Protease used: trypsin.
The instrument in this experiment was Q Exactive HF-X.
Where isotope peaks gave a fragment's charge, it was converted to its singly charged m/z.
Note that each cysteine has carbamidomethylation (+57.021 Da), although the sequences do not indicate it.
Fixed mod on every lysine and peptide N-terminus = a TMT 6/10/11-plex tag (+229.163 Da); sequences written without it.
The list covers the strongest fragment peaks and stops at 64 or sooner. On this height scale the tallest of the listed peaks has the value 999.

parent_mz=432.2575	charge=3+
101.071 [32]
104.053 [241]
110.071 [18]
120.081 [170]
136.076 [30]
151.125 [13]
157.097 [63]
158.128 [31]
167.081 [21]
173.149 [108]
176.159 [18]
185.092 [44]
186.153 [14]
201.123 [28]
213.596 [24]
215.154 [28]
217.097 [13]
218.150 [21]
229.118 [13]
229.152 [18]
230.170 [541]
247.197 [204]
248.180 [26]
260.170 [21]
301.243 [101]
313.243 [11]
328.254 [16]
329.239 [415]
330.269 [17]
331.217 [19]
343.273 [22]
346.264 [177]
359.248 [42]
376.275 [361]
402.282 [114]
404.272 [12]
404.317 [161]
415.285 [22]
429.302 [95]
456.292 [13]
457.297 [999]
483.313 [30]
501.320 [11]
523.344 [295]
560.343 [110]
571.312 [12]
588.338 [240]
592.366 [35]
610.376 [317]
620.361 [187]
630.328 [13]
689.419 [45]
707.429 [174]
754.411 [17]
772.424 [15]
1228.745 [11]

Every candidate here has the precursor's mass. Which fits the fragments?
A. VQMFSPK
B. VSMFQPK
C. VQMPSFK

C, that is, VQMPSFK. Matched fragment ions of the b and y series: 5 for A, 2 for B and 8 for C.

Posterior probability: 99%
Ions assigned: 101.071 immonium Q; 104.053 immonium M; 120.081 immonium F; 157.097 int(PS-CO); 167.081 int(PS-H2O); 185.092 int(PS); 230.170 intact tag; 301.243 a1; 329.239 b1; 359.248 y1-NH3; 376.275 y1; 429.302 a2; 457.297 b2; 523.344 y2; 560.343 a3; 571.312 b3-NH3; 588.338 b3; 592.366 y3-H2O; 610.376 y3; 689.419 y4-H2O; 707.429 y4; 754.411 b5-H2O; 772.424 b5